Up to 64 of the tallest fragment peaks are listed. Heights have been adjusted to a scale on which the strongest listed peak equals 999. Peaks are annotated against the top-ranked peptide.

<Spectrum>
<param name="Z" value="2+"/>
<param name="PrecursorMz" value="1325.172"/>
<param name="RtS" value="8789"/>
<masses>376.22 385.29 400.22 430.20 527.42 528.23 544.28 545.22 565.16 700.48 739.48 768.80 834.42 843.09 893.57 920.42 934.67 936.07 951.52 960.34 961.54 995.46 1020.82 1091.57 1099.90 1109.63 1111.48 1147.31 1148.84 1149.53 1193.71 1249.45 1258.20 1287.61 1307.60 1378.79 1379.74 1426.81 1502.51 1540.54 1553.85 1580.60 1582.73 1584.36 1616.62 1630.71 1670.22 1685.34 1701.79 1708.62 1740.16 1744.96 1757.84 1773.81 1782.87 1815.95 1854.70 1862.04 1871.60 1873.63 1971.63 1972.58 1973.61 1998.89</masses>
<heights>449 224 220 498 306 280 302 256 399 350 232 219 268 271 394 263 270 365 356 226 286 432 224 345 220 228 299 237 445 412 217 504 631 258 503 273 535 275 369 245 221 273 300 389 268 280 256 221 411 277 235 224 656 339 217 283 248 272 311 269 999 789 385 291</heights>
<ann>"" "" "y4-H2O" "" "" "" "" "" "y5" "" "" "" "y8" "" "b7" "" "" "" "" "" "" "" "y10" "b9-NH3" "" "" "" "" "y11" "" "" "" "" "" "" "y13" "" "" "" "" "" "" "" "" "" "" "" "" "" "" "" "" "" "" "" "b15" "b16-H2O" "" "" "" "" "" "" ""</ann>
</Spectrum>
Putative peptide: YLNFNQLSQYTEKADGVIFQTAV 90%
PTMs: none
Monoisotopic mass: 2648.3122 Da
Share of listed intensity explained: 14%
Bond coverage: 6 of 22
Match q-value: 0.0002
Measured neutral mass: 2648.329 Da
Residues whose order the peaks leave open: Y1-L7, S8-Y10, T11-E12, A14-D15, G16-I18, F19-V23

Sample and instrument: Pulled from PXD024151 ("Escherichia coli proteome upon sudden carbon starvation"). The sample was sourced from Escherichia coli. Cleavage enzyme: trypsin. Fragmentation by CID; spectra measured on LTQ Orbitrap Elite. Fragment tolerance: 0.5 m/z.